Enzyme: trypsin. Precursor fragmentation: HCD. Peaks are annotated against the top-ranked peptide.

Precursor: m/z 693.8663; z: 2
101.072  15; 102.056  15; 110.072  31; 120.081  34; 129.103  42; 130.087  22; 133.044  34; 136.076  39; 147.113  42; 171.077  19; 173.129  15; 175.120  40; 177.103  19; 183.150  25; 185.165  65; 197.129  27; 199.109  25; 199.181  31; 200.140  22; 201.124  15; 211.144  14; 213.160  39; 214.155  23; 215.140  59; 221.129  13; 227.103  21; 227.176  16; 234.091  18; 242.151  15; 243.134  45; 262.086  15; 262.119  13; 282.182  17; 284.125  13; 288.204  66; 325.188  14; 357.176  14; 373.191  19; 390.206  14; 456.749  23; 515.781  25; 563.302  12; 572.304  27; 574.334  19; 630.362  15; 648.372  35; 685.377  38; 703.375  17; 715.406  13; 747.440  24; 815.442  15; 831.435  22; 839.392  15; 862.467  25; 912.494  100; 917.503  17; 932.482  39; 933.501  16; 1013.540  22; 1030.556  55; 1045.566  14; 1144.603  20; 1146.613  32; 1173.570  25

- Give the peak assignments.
  175.12 [y1], 648.37 [y6], 747.44 [y7], 862.47 [y8], 933.50 [y9], 1030.56 [y10], 515.78 [y10 2+], 1144.60 [y11], 243.13 [b2], 357.18 [b3], 630.36 [y6-H2O], 1013.54 [y10-NH3], 215.14 [a2], 284.13 [int. PAD], 102.06 [E immonium]

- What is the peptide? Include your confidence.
  IENPADVSVISSR
Conf.: confident, 99%